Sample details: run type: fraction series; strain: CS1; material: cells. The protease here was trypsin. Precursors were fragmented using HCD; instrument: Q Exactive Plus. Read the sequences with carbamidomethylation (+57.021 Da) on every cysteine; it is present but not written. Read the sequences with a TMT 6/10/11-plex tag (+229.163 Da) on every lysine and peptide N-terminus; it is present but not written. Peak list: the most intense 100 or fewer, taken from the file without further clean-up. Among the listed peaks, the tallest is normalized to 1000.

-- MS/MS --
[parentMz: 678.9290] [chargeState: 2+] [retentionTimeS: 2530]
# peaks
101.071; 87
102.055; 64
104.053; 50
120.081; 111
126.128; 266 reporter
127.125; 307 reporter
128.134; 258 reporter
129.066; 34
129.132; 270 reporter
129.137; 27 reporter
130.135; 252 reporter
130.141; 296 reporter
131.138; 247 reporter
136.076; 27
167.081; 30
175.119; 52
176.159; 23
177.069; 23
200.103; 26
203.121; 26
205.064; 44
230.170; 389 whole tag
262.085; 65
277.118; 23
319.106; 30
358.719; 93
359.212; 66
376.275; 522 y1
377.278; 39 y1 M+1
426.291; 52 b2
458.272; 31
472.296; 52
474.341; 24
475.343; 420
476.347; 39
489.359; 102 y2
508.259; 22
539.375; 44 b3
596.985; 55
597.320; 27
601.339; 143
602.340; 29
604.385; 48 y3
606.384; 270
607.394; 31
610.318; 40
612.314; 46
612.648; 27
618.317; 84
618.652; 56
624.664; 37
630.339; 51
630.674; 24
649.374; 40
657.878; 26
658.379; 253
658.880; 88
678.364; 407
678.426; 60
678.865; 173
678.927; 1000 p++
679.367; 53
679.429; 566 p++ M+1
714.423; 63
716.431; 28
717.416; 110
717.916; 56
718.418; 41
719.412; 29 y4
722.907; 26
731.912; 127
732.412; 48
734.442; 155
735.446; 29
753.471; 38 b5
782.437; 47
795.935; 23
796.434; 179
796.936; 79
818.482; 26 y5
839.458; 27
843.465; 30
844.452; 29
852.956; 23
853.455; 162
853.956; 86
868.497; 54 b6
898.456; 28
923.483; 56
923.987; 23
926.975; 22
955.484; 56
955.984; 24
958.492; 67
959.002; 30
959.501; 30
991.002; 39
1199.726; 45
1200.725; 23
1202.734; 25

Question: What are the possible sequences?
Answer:
- PVLVDDLK | near certain

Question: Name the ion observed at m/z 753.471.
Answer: Identity of m/z 753.471: b5 - the first 5 residues (PVLVD), charge 1+.

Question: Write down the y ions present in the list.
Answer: y1, y2, y3, y4 and y5.

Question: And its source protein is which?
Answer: histidine kinase (E8L03_15825, A0ABX6NI29), residues 1178 to 1185; number of other genes with the same peptide: 1.